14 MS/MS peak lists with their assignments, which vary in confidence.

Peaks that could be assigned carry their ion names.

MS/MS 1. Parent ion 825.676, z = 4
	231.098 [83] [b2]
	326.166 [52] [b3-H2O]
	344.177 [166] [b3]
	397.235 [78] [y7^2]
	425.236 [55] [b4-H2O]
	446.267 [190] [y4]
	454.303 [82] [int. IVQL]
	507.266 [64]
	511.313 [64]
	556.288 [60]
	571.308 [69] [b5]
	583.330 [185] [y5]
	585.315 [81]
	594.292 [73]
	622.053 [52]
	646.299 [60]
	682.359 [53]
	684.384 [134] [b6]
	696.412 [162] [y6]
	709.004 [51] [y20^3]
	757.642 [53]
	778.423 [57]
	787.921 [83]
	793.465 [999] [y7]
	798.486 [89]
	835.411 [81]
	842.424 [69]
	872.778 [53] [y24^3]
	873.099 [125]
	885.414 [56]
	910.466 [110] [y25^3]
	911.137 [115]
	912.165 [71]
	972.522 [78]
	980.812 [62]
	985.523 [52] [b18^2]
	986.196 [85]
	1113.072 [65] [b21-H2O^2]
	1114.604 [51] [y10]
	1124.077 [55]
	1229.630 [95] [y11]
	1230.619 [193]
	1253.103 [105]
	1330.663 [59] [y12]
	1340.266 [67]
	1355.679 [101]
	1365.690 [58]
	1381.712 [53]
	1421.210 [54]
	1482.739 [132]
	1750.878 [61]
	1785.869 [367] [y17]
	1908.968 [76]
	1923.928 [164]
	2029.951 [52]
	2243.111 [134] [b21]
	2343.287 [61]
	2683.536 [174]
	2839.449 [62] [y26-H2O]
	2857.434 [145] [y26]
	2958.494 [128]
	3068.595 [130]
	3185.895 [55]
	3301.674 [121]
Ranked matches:
* TEIVQLLLQHMAHPDAATTN(+0.98)GYTPLHISAR | firm

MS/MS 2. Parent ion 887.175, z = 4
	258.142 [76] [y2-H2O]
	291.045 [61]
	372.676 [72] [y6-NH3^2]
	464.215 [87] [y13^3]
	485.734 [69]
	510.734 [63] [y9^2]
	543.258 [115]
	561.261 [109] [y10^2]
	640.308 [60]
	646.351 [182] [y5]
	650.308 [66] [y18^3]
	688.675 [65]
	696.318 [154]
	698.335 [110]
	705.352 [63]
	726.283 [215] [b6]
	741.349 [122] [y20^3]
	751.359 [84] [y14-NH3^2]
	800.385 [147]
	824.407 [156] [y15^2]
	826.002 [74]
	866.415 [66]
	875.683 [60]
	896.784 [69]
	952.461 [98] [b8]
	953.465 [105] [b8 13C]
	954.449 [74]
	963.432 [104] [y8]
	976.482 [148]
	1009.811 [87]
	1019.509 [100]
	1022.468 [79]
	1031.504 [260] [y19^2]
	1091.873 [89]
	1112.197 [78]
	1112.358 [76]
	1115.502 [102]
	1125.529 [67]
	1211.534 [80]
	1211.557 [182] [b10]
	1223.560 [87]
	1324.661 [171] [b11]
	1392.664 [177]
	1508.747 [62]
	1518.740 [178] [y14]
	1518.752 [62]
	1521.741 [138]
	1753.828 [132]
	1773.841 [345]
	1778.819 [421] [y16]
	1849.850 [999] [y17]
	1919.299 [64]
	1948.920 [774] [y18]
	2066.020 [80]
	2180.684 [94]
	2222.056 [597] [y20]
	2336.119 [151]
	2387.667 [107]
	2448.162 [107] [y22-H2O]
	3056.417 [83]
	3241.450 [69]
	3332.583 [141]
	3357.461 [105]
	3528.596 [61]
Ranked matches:
* DVMQN(+0.98)HLLQMLC(+57.02)LVAMEKPATTGSDDVRDEK | fair
* DVMQ(+0.98)NHLLQMLC(+57.02)LVAMEKPATTGSDDVRDEK | speculative

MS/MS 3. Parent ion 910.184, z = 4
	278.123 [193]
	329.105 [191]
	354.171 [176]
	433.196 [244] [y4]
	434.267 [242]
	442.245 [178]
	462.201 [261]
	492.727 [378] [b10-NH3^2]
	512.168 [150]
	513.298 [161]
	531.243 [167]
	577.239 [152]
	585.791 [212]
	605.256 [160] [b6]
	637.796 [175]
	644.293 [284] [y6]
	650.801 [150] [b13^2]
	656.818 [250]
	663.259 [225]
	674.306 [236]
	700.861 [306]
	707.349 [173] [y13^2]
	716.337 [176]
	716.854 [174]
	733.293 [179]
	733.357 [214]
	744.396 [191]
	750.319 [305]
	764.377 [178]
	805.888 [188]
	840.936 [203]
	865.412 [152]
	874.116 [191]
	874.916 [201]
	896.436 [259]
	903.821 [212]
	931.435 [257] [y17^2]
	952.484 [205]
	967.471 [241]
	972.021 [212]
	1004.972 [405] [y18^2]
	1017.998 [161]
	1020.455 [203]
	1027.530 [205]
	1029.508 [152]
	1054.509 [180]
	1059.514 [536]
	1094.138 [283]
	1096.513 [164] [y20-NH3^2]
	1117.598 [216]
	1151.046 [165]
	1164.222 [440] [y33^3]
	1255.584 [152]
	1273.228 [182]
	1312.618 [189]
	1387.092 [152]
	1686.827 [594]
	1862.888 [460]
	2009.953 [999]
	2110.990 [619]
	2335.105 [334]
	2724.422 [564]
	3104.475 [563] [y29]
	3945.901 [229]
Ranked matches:
* FEN(+0.98)AAAGNKPEAVEVTFADFDGVLYHISNPNGDK | speculative
* FENAAAGN(+0.98)KPEAVEVTFADFDGVLYHISNPNGDK | speculative
* FENAAAGNKPEAVEVTFADFDGVLYHISNPNGDK selected as M+1 | speculative

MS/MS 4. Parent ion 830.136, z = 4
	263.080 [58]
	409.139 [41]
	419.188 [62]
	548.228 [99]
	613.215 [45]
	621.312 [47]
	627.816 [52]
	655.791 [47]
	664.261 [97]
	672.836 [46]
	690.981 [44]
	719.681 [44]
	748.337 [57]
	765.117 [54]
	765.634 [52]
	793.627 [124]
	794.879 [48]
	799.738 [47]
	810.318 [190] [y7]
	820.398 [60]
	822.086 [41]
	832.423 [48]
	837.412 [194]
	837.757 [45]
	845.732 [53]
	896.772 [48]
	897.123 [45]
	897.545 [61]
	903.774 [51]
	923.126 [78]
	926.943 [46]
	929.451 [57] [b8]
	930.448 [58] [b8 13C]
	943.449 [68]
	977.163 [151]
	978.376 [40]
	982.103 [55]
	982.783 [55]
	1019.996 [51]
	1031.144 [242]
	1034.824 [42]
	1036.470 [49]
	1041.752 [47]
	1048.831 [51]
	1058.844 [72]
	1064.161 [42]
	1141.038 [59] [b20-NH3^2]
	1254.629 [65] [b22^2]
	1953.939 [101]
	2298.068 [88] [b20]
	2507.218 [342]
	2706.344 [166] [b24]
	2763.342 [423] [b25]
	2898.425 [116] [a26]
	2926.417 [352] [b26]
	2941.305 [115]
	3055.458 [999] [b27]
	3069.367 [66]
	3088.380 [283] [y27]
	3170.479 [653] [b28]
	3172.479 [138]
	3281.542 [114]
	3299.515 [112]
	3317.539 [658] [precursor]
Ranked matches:
* TKPFPWGDGNHTLFHNPHVN(+0.98)PLPTGYEDE | speculative
* TKPFPWGDGNHTLFHN(+0.98)PHVNPLPTGYEDE | speculative
* TKPFPWGDGN(+0.98)HTLFHNPHVNPLPTGYEDE | speculative

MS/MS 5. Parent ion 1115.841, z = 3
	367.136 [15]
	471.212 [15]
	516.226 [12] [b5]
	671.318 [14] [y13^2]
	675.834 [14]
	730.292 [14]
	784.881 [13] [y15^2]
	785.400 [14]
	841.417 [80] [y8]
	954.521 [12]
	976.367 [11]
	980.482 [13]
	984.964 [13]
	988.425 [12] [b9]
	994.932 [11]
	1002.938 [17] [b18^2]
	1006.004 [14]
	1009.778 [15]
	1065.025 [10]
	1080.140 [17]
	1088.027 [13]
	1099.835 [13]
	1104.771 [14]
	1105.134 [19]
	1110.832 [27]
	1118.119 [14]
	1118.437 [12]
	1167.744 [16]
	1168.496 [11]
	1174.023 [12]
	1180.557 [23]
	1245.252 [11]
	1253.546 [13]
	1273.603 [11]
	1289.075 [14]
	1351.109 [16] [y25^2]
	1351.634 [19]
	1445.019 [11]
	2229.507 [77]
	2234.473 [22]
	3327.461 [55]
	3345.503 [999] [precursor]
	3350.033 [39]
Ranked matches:
* VSEEAESQQWDTSKGDQVSQN(+0.98)GLPAEQGSPR | tentative

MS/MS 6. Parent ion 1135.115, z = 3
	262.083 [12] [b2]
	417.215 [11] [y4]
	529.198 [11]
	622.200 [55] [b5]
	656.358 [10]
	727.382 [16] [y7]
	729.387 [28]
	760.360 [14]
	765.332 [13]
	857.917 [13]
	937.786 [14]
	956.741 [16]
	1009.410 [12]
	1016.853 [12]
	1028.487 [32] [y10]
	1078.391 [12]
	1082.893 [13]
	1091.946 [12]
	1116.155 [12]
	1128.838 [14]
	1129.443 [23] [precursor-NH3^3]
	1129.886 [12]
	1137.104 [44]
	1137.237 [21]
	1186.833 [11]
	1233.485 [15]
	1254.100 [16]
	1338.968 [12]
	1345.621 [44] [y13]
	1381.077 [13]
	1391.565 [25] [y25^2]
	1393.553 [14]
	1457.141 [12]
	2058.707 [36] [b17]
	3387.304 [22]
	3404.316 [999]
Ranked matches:
* C(+57.02)TAC(+57.02)EPGYTGQYC(+57.02)EQC(+57.02)APGYEGDPNVQGGR with a sodium ion in place of a proton (+21.982 Da); the site is not settled | tentative

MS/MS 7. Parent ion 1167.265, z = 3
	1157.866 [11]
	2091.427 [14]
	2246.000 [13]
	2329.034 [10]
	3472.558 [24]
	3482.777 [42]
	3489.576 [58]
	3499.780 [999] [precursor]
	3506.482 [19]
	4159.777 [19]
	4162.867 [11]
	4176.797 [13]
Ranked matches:
* SFQHLLQTLNRPDSELQLSTGN(+0.98)GLFVNNDLK | speculative
* SFQHLLQTLNRPDSELQLSTGNGLFVNN(+0.98)DLK | speculative
* SFQHLLQTLNRPDSELQLSTGNGLFVN(+0.98)NDLK | speculative
* SFQHLLQTLN(+0.98)RPDSELQLSTGNGLFVNNDLK | speculative

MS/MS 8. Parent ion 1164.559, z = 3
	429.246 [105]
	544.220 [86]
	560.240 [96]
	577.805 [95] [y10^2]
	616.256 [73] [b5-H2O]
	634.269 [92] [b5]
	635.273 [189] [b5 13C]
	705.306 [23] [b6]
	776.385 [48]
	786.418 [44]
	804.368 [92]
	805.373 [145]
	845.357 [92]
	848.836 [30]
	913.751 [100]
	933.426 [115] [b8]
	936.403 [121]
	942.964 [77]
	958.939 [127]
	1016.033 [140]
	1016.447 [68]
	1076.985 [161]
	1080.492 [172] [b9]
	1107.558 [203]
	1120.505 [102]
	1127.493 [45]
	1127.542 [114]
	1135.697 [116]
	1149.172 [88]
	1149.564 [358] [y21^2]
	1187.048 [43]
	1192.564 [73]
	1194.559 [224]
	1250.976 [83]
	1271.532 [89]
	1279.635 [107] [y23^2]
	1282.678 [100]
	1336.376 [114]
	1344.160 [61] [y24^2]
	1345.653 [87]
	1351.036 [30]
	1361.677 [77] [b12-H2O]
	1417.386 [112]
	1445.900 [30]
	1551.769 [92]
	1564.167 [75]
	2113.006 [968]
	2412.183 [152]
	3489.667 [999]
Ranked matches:
* IFEEDAVEFISVPVPEFADSDPANIVHDFNK selected as M+1 | speculative
* IFEEDAVEFISVPVPEFADSDPANIVHDFN(+0.98)K | speculative
* IFEEDAVEFISVPVPEFADSDPAN(+0.98)IVHDFNK | speculative

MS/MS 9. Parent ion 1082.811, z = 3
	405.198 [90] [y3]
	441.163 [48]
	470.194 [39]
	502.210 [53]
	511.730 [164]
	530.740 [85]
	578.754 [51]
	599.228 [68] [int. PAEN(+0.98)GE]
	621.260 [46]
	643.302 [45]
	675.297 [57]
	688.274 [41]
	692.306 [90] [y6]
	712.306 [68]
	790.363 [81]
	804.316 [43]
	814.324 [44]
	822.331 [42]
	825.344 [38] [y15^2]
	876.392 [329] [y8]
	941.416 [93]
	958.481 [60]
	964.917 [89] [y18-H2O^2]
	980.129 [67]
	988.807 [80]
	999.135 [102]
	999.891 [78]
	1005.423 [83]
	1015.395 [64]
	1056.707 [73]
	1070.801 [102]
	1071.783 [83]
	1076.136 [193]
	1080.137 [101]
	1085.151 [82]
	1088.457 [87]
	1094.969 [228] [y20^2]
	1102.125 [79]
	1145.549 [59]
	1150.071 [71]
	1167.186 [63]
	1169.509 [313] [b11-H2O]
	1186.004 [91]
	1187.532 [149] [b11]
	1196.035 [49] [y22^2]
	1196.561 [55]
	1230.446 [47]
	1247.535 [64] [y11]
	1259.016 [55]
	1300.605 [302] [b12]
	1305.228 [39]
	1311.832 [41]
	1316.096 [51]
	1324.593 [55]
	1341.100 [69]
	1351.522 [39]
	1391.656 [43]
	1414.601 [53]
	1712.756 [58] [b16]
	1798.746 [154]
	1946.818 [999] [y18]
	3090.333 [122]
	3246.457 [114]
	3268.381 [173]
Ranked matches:
* QADVADQQTTELPAEN(+0.98)GETENQSPASEEEK | good

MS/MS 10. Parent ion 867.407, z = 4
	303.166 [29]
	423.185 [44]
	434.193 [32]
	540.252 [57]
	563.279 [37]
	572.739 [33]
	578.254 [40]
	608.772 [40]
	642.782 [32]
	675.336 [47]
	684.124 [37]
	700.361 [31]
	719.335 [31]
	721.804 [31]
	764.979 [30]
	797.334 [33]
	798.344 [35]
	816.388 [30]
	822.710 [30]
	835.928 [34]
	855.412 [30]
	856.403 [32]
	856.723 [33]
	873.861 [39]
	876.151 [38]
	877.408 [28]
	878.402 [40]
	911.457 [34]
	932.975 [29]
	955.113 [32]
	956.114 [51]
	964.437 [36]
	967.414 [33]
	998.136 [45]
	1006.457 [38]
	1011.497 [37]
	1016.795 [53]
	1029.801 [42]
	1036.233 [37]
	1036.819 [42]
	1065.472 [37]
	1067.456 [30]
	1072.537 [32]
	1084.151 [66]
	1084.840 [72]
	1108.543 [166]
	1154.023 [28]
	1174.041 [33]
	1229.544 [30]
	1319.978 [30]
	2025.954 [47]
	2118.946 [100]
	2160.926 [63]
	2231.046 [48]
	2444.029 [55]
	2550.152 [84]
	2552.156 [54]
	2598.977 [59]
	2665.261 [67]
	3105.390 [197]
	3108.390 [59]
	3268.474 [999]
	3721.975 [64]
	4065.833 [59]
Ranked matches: no peptide assigned

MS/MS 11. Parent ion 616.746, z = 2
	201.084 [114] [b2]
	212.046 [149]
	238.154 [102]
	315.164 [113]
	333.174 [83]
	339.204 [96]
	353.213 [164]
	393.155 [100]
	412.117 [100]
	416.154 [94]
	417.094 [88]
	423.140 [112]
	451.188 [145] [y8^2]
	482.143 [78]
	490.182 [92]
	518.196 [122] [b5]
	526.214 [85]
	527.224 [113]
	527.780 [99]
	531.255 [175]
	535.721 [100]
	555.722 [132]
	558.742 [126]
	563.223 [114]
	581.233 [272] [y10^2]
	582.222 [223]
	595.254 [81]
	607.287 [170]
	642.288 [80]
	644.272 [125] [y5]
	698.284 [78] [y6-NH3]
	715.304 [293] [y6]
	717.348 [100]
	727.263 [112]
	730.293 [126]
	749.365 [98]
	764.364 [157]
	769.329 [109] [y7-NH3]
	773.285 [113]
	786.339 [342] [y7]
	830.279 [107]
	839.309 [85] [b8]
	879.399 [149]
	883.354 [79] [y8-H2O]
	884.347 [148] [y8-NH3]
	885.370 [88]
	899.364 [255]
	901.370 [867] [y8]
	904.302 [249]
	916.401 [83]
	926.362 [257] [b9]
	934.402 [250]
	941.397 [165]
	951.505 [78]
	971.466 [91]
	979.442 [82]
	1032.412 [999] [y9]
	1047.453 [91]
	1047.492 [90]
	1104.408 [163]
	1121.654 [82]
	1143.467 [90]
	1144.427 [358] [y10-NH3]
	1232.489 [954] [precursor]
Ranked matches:
* AEMDAAVESC(+57.02)K plus a sodium ion in place of a proton (+21.982 Da), site not determined | good

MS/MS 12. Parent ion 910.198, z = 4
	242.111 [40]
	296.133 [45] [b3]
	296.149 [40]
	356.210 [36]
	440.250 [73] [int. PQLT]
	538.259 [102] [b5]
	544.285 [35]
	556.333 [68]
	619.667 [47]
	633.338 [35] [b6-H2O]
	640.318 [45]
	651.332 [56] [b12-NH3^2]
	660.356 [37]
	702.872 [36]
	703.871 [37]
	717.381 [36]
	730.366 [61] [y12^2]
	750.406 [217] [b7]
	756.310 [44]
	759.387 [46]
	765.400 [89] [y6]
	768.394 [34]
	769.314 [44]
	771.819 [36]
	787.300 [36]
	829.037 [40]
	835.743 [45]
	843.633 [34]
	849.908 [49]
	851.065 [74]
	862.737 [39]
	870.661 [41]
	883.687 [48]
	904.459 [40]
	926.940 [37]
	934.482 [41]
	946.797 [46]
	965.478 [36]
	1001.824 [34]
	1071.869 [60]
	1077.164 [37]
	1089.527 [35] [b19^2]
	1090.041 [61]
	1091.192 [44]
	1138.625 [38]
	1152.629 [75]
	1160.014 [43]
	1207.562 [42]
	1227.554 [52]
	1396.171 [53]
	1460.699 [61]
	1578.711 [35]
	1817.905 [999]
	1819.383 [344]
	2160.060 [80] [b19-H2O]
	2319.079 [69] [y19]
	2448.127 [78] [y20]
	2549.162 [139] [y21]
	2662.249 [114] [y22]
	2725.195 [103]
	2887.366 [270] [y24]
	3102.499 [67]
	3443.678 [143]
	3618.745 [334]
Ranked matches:
* GHTEIIVPQLTESYNSHRDPPEEEIPFC(+57.02)TLK selected as M+1 | good

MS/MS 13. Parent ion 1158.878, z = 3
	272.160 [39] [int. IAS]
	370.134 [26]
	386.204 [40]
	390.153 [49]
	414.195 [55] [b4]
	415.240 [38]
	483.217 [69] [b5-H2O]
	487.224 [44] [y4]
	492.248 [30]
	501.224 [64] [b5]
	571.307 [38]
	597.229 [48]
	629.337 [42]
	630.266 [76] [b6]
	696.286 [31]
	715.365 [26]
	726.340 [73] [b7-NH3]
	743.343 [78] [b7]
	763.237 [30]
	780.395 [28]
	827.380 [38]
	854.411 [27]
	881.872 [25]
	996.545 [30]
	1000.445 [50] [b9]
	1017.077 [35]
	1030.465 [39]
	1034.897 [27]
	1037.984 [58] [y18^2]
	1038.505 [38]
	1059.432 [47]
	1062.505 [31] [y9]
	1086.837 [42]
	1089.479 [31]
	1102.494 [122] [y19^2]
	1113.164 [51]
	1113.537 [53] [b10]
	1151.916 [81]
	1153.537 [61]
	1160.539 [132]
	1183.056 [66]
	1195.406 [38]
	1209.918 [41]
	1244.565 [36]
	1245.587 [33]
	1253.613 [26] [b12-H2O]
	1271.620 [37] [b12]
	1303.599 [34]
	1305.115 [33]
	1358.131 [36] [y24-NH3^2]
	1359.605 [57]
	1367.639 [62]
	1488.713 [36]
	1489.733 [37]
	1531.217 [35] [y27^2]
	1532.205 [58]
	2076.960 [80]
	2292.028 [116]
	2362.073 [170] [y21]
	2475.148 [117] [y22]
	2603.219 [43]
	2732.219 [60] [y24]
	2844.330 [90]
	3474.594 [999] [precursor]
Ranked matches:
* NADLSELQEIASEPDSTHVYNVAEFDLMHTV | good

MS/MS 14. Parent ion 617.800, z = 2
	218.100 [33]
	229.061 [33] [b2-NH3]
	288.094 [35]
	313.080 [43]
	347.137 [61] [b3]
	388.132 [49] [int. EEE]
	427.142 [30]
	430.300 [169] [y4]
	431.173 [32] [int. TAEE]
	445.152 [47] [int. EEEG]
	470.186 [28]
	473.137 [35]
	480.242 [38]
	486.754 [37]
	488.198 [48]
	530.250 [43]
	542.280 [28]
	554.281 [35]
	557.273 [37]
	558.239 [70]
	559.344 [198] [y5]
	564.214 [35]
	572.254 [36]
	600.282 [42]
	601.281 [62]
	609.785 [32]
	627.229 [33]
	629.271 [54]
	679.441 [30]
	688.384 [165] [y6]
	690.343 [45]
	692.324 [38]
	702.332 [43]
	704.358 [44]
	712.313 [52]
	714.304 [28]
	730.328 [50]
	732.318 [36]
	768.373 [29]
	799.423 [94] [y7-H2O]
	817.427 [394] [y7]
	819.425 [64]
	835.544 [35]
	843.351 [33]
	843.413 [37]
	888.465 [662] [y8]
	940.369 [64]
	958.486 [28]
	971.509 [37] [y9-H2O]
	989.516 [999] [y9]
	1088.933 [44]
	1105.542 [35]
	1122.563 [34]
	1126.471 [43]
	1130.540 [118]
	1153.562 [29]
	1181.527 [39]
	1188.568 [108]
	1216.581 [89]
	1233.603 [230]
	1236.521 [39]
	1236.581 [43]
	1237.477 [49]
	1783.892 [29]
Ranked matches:
* NMTAEEEGLLK | firm

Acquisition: Sample from Mus musculus. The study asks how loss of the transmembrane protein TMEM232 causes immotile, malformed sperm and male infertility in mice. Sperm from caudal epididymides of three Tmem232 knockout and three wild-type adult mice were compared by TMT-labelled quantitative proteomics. The enzyme used for digestion was trypsin. The mass spectrometer was timsTOF Pro. Fragment m/z values are singly charged equivalents where a charge could be assigned, and as recorded otherwise.